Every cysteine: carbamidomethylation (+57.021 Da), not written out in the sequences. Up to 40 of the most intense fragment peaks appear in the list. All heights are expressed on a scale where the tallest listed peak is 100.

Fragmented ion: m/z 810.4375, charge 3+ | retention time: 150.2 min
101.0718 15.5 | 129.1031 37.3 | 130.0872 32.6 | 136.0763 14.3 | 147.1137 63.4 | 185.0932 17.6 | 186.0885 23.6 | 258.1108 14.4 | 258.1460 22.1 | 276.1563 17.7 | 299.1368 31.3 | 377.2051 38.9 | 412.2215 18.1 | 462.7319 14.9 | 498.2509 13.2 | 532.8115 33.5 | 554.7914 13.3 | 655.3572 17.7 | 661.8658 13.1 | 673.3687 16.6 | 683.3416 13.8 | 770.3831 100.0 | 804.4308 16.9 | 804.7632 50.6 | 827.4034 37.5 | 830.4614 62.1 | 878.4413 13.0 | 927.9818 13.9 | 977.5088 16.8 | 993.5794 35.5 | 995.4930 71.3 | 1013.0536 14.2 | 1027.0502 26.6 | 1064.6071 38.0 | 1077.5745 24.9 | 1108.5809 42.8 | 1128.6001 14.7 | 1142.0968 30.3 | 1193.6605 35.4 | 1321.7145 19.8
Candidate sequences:
1. [Carbamyl]-AANLSRNGPALQEAYVRVVTEK | good
Mods: carbamylation on the N-terminus
Molecular formula: C104H173N33O34
Monoisotopic mass: 2428.2823 Da
Explained intensity: 86%
Protein's organism: Homo sapiens
Observed mass: 2428.291 Da
Order taken from the database: A1-A2, N3-N7, Y15-R17
Matched peaks: 101.0718 (immonium Q); 129.1031 (y1-H2O+); 130.0872 (y1-NH3+); 136.0763 (immonium Y); 147.1137 (y1+); 186.0885 (b2+); 258.1108 (internal QE); 258.1460 (y2-H2O+); 276.1563 (y2+); 377.2051 (y3+); 462.7319 (b9++); 498.2509 (b10++); 532.8115 (y9++); 554.7914 (b11++); 683.3416 (b13++); 770.3831 (b7+); 804.4308 (prec-H2O+++); 804.7632 (prec-NH3+++); 827.4034 (b8+); 830.4614 (y15++); 927.9818 (b17++); 977.5088 (b18++); 993.5794 (y8+); 995.4930 (b10+); 1027.0502 (b19++); 1064.6071 (y9+); 1077.5745 (b20++); 1108.5809 (b11+); 1142.0968 (b21++); 1193.6605 (y10+); 1321.7145 (y11+)

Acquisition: The sample material stems from Homo sapiens. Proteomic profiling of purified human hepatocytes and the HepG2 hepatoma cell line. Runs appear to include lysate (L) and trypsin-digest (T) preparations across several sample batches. Experimental condition: method: Q Exactive, LC-MS/MS. Digested with trypsin. Fragmentation was done with HCD.